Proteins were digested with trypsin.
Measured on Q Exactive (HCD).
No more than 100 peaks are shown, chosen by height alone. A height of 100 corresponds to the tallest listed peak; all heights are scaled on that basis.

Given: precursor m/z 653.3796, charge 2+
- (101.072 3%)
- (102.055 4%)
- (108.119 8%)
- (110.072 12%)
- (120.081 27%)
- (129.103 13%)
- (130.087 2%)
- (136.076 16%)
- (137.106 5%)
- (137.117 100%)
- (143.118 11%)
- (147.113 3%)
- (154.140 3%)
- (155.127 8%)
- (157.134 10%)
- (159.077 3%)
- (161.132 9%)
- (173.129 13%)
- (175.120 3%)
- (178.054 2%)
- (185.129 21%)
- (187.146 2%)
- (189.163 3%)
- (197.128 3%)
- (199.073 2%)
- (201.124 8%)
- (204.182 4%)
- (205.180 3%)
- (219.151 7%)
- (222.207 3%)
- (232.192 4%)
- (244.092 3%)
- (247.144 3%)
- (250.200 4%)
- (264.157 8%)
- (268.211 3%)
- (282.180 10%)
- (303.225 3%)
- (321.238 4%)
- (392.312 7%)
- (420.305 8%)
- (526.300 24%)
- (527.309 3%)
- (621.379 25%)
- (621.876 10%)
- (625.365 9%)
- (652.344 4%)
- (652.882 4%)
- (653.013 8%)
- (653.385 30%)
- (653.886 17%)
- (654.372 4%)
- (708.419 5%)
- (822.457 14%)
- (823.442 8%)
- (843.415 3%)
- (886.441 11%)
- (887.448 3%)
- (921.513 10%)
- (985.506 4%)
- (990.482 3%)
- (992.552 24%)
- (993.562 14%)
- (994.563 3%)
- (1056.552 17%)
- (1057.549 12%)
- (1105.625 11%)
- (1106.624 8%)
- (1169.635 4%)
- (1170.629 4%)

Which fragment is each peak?
y1 185.129 | y2 282.180 | y4 526.300 | y5 625.365 | y7 886.441 | y8 985.506 | y9 1056.552 | y10 1169.635 | b2 250.200 | b3 321.238 | b4 420.305 | y8-CH4SO 921.513 | y9-CH4SO 992.552 | b2-H2O 232.192 | b3-H2O 303.225 | a2 222.207 | a4 392.312 | parent-CH4SO++ 621.379 | imm(F) 120.081 | parent-CH4SO++ iso1 621.876 | y7 iso1 887.448 | y9-CH4SO iso1 993.562 | y9-CH4SO iso2 994.563 | y9 iso1 1057.549 | y10 iso1 1170.629

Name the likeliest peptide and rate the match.
1. K[Label:13C(6)15N(2)]LAVNM[Oxidation]VPFPR[Label:13C(6)15N(4)] [almost certain]

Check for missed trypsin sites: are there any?
Missed cleavages: none.